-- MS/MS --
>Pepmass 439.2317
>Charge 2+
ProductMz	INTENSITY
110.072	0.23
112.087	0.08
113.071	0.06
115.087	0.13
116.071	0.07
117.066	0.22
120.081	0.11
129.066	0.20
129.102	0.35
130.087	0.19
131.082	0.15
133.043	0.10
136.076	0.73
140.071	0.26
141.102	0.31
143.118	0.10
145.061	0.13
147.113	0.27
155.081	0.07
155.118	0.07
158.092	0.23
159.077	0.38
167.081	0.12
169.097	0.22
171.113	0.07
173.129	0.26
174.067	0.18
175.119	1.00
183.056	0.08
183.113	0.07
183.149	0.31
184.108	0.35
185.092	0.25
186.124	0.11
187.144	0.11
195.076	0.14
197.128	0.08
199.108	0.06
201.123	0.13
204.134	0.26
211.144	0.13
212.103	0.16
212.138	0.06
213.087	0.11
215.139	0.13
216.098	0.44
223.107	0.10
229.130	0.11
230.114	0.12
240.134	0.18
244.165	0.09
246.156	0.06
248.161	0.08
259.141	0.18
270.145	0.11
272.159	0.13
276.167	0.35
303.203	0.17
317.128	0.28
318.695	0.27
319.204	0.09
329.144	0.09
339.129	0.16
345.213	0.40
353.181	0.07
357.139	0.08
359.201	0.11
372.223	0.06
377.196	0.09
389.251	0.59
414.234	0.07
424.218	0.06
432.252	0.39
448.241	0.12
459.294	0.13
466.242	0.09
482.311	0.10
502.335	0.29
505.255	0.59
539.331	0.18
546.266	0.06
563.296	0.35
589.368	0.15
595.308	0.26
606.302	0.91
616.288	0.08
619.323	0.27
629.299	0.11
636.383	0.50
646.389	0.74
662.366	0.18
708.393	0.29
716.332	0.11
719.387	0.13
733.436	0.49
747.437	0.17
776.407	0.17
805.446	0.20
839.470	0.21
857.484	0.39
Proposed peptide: TGLTGAMAR
Certainty: very strong
Other candidates: -
Modifications: none
Chemical formula: C35H64N12O12S
Precursor mass error: +0.1 ppm
Share of listed intensity explained: 20%
Cleavages seen: 7 of 8
Neutral mass: 876.449 Da
Matched peaks: 112.09 R-NH3 immonium | 131.08 a2 | 158.09 y1-NH3 | 159.08 b2 | 175.12 y1 | 229.13 y2-NH3 | 244.17 a3 | 246.16 y2 | 272.16 b3 | 377.20 y3 | 505.26 y5 | 606.30 y6 | 719.39 y7 | 776.41 y8

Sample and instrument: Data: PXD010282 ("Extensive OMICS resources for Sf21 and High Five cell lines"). Organisms in this study: Spodoptera frugiperda and Trichoplusia ni. The sample: strain: Sf21; material: cells; extract: tryptic peptides, high pH reversed-phase prefractionated; method: MaxQuant Andromeda peak list, HCD FTMS. The proteins had been digested by trypsin. Fragments with a clear isotope pattern were recalculated as singly charged ions.